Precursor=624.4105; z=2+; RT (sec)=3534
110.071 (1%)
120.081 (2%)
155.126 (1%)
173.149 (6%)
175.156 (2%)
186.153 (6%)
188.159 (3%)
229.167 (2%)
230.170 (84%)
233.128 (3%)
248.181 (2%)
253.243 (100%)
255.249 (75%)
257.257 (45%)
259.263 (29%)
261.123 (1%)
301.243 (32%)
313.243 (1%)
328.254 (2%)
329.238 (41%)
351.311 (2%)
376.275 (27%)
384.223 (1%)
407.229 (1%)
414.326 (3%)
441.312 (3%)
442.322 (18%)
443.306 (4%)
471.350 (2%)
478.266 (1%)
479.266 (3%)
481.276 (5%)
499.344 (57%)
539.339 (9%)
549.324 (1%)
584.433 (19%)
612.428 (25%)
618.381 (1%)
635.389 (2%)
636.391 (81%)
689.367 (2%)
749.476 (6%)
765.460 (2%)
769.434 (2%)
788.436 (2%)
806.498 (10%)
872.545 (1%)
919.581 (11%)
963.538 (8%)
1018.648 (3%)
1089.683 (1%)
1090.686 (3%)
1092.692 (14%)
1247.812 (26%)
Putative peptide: (tmt)-VLGLPYK(tmt)
Est. probability: 99%
Molecular formula: C55[13C]8H104N10[15N]2O13; Theoretical neutral mass: 1246.8055 Da; Precursor error: +0.8 ppm; Intensity explained: 58%; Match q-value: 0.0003; Order not shown by the fragments: none
Fragment annotation:
376.275 → y_1+ +K(tmt)
539.339 → y_2+ +Y
636.391 → y_3+ +P
749.476 → y_4+ +L
806.498 → y_5+ +G
919.581 → y_6+ +L
329.238 → b_1+ +(tmt)-V
442.322 → b_2+ +L
499.344 → b_3+ +G
612.428 → b_4+ +L
872.545 → b_6+ +PY
618.381 → y_3-H2O+
301.243 → a_1+
414.326 → a_2+
471.350 → a_3+
584.433 → a_4+
1247.812 → p+
233.128 → int(PY-CO)
261.123 → int(PY)
230.170 → tag ion

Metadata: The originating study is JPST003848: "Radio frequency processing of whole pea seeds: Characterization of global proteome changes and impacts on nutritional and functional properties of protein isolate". The material is from Lathyrus oleraceus subsp. oleraceus. Sample conditions: material: seed protein isolate. The proteins were cleaved with trypsin. Recorded on Q Exactive.